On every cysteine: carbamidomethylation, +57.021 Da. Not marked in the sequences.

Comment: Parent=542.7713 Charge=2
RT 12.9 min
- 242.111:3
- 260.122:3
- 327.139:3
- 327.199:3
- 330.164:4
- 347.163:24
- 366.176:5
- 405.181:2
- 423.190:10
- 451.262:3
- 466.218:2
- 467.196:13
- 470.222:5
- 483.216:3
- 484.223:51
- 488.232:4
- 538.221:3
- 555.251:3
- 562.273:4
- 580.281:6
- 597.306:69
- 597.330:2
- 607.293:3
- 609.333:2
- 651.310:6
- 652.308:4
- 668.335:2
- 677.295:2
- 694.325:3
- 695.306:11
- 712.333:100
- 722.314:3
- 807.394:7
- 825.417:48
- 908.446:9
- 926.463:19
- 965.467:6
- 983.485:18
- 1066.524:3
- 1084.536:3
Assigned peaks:
347.16: y(3)
484.22: y(4)
597.31: y(5)
712.33: y(6)
825.42: y(7)
926.46: y(8)
983.49: y(9)
260.12: b(3)
488.23: b(5)
466.22: y(4)-H2O
467.20: y(4)-NH3
580.28: y(5)-NH3
694.33: y(6)-H2O
695.31: y(6)-NH3
908.45: y(8)-H2O
965.47: y(9)-H2O
242.11: b(3)-H2O
470.22: b(5)-H2O
1084.54: precursor
330.16: internal-TLD
366.18: internal-DLH
Peptide candidates:
  TGTLDLHGDR: secure, 99%
Modified residues: none
Formula: C44H73N15O17
Mass error: -2.6 ppm
Share of listed intensity explained: 86%
Cleavages seen: 7 of 9
Stretches of unproven order: G8-R10

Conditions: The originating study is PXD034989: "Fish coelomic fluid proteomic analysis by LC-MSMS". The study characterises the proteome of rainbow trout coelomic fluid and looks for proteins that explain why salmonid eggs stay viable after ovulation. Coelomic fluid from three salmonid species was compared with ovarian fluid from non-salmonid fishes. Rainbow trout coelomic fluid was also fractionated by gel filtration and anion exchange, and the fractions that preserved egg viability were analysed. Cleaved with trypsin. The mass spectrometer used for acquisition was timsTOF Pro.